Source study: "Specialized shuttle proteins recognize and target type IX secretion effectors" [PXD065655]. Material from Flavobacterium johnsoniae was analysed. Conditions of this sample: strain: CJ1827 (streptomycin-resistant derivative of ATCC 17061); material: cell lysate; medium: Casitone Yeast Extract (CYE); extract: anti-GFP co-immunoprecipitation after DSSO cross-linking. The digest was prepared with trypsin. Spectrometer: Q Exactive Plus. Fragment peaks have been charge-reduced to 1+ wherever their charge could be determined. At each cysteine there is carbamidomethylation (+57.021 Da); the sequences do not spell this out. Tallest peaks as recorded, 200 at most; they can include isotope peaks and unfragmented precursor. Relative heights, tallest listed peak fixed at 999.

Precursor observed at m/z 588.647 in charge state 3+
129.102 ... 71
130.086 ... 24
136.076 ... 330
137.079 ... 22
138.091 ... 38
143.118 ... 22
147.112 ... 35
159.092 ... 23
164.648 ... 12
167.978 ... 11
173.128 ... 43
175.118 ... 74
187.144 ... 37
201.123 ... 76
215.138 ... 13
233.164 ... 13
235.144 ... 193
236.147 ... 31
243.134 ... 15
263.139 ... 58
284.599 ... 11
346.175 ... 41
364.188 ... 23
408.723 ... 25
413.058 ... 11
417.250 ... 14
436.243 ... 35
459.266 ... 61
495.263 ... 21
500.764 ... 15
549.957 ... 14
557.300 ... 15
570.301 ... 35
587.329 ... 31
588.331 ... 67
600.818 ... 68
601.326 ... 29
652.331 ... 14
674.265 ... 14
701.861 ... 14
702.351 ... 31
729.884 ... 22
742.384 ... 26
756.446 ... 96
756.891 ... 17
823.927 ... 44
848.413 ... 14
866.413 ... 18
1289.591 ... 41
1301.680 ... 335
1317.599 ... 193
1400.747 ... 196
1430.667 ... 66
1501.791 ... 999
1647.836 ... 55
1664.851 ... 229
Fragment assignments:
y1	175.118
y7	756.446
y8(2+)	436.243
y9(2+)	500.764
y10(2+)	557.300
y11(2+)	600.818
y12	1301.680
y13	1400.747
y14	1501.791
y15	1664.851
b2	263.139
b3	364.188
y15-NH3	1647.836
y15-H2O(2+)	823.927
b3-H2O	346.175
a2	235.144
internal TV-CO	173.128
internal TL-CO	187.144
internal TV	201.123
internal TL	215.138
internal LE	243.134
Y immonium	136.076
Y immonium M+1	137.079
a2 M+1	236.147
Potential peptides:
1. VYTVTSLEDRGPGTLR 0.99
Mods: none; Formula: C76H126N22O26; Explained intensity: 75%; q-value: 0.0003; Protein match: Polysaccharide lyase (BKM63_19795, A0A1J7CF96); Organism: Flavobacterium johnsoniae; Precursor neutral mass: 1762.919 Da; Order not fixed by the main ion series: R10-L15